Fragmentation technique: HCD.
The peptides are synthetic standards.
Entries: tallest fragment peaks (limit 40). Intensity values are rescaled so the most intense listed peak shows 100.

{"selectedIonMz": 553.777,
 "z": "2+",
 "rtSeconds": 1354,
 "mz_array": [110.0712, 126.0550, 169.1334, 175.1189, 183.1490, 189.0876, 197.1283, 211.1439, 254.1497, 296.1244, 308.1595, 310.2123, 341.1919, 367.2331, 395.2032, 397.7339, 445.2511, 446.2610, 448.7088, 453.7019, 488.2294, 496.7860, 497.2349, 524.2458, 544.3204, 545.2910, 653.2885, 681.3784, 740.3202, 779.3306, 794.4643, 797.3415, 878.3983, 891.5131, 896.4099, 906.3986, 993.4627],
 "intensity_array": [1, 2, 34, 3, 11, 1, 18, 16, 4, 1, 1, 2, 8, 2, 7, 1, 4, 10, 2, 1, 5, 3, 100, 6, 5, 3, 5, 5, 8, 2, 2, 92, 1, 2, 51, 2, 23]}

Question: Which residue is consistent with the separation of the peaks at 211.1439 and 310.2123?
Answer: For a gap of 99.0684, the match is valine (V), with residue mass 99.0684.

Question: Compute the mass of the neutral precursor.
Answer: A neutral mass of 1105.539 Da follows from (m/z − 1.00728) × 2.

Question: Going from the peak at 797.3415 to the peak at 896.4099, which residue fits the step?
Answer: The gap equals 99.0684 and corresponds to valine (V), which has a residue mass of 99.0684.

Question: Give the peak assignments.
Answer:
| m/z | ion |
|---|---|
| 175.1189 | y1 +R |
| 395.2032 | y3 +GY |
| 524.2458 | y4 +E |
| 653.2885 | y5 +E |
| 740.3202 | y6 +S |
| 797.3415 | y7 +G |
| 896.4099 | y8 +V |
| 448.7088 | y8^2 |
| 993.4627 | y9 +P |
| 497.2349 | y9^2 |
| 211.1439 | b2 +IP |
| 310.2123 | b3 +V |
| 367.2331 | b4 +G |
| 779.3306 | y7-H2O |
| 878.3983 | y8-H2O |
| 488.2294 | y9-H2O^2 |
| 183.1490 | a2 |
| 169.1334 | int. PV-CO |
| 197.1283 | int. PV |
| 254.1497 | int. PVG |

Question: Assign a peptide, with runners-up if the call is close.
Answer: IPVGSEEGYR
ID confidence: 99%
Likely interfering peptide: DTPLHVAAQR (2+, m/z 554.30): y4 445.2511, y5 544.3204, y6 681.3784, y7 794.4643, y8 891.5131